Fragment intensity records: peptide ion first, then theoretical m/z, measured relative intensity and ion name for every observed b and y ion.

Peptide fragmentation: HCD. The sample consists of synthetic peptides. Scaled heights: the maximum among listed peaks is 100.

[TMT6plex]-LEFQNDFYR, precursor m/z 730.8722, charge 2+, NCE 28
(175.1190 38) <y1>
(338.1823 5) <y2>
(343.2543 30) <b1>
(472.2969 34) <b2>
(485.2507 100) <y3>
(600.2776 4) <y4>
(619.3653 12) <b3>
(747.4238 14) <b4>
(842.3792 5) <y6>
(861.4668 5) <b5>
(976.4937 60) <b6>
(989.4476 14) <y7>
(1118.4901 15) <y8>
(1123.5621 13) <b7>
(1286.6255 8) <b8>

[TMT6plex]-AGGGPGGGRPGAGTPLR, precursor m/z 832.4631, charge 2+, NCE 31
(175.1190 100) <y1>
(301.2073 15) <b1>
(385.2558 31) <y3>
(415.2502 8) <b3>
(472.2717 15) <b4>
(543.3250 8) <y5>
(596.8309 23) <y13++>
(682.3631 15) <y16++>
(745.4073 38) <b16++>
(768.4363 100) <y8>
(896.4900 62) <b9>
(1489.8073 15) <b16>

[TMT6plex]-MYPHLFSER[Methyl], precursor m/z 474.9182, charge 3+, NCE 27
(189.1346 12) <y1>
(318.1772 2) <y2>
(361.2107 6) <b1>
(379.6965 100) <b4++>
(401.7140 2) <y6++>
(405.2092 20) <y3>
(436.2385 23) <b5++>
(450.2403 6) <y7++>
(509.7727 5) <b6++>
(524.2740 67) <b2>
(531.7720 3) <y8++>
(552.2776 81) <y4>
(553.2888 19) <b7++>
(621.3268 16) <b3>
(665.3617 68) <y5>
(758.3857 13) <b4>
(802.4206 7) <y6>
(899.4734 2) <y7>

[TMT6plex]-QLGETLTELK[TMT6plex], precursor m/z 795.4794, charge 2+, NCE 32
(358.2288 100) <b1>
(376.2757 56) <y1>
(471.3128 47) <b2>
(489.3598 50) <y2>
(528.3343 17) <b3>
(618.4024 24) <y3>
(657.3769 42) <b4>
(719.4501 38) <y4>
(758.4246 31) <b5>
(832.5341 22) <y5>
(871.5087 24) <b6>
(933.5818 30) <y6>
(972.5563 17) <b7>
(1062.6244 10) <y7>
(1101.5989 37) <b8>
(1119.6459 52) <y8>
(1214.6830 22) <b9>
(1232.7300 51) <y9>

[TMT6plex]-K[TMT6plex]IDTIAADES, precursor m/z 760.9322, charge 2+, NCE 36
(106.0499 1) <y1>
(235.0925 2) <y2>
(350.1194 2) <y3>
(492.1936 1) <y5>
(515.3391 54) <b5++>
(550.8576 74) <b6++>
(586.3762 27) <b7++>
(587.4281 6) <b1>
(643.8896 100) <b8++>
(700.5121 2) <b2>
(708.4109 22) <b9++>
(815.5391 8) <b3>
(916.5868 6) <b4>
(1029.6709 5) <b5>
(1100.7080 5) <b6>
(1171.7451 2) <b7>
(1286.7720 2) <b8>

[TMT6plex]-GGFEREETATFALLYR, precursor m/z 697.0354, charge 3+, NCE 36
(175.1190 71) <y1>
(287.1917 5) <b1>
(338.1823 9) <y2>
(344.2131 4) <b2>
(388.7163 16) <b5++>
(451.2664 10) <y3>
(453.2375 6) <b6++>
(491.2816 19) <b3>
(517.7589 16) <b7++>
(564.3504 14) <y4>
(568.2827 6) <b8++>
(603.8013 6) <b9++>
(620.3242 28) <b4>
(635.3875 28) <y5>
(654.3251 28) <b10++>
(727.8593 41) <b11++>
(735.3910 23) <y12++>
(763.3779 100) <b12++>
(782.4559 28) <y6>
(819.9199 69) <b13++>
(876.4619 24) <b14++>
(883.5036 37) <y7>
(954.5407 28) <y8>
(957.9936 20) <b15++>
(1055.5884 33) <y9>
(1184.6310 15) <y10>
(1313.6736 15) <y11>

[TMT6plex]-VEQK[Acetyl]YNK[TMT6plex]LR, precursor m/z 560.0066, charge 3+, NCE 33
(175.1190 100) <y1>
(288.2030 12) <y2>
(323.2341 6) <y3++>
(329.2386 32) <b1>
(378.7263 55) <b4++>
(380.2556 7) <y4++>
(458.2812 54) <b2>
(461.7872 12) <y5++>
(546.8400 10) <y6++>
(586.3398 34) <b3>
(610.8693 77) <y7++>
(675.3906 64) <y8++>
(695.9084 79) <b7++>
(752.4504 91) <b8++>
(756.4453 36) <b4>
(759.5038 5) <y4>
(919.5087 8) <b5>
(922.5671 6) <y5>

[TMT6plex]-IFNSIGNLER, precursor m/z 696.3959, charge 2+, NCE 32
(175.1190 81) <y1>
(304.1616 6) <y2>
(343.2543 66) <b1>
(417.2456 4) <y3>
(490.3227 21) <b2>
(531.2885 3) <y4>
(588.3100 12) <y5>
(604.3656 18) <b3>
(691.3976 34) <b4>
(701.3940 9) <y6>
(788.4261 17) <y7>
(804.4817 25) <b5>
(861.5032 21) <b6>
(902.4690 28) <y8>
(975.5461 37) <b7>
(1049.5375 100) <y9>
(1088.6301 18) <b8>
(1217.6727 42) <b9>

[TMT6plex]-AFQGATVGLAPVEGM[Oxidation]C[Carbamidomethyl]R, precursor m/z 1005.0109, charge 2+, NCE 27
(175.1190 25) <y1>
(301.2073 100) <b1>
(448.2757 75) <b2>
(539.2065 100) <y4>
(576.3343 100) <b3>
(633.3558 25) <b4>
(704.3929 75) <b5>
(805.4406 50) <b6>
(864.3702 100) <y7>
(904.5090 100) <b7>
(935.4073 50) <y8>
(961.5305 50) <b8>
(1074.6145 75) <b9>
(1105.5128 50) <y10>
(1145.6516 100) <b10>

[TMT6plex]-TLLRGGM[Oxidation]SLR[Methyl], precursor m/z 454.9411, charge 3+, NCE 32
(189.1346 100) <y1>
(268.6467 2) <y4++>
(302.2187 34) <y2>
(325.6682 3) <y6++>
(331.2179 23) <b1>
(357.2472 24) <b4++>
(385.7579 4) <b5++>
(389.2507 36) <y3>
(414.2687 13) <b6++>
(444.3019 100) <b2>
(487.7864 17) <b7++>
(516.8028 4) <y9++>
(531.3024 50) <b8++>
(536.2861 2) <y4>
(557.3860 68) <b3>
(587.8444 27) <b9++>
(593.3076 4) <y5>
(650.3290 18) <y6>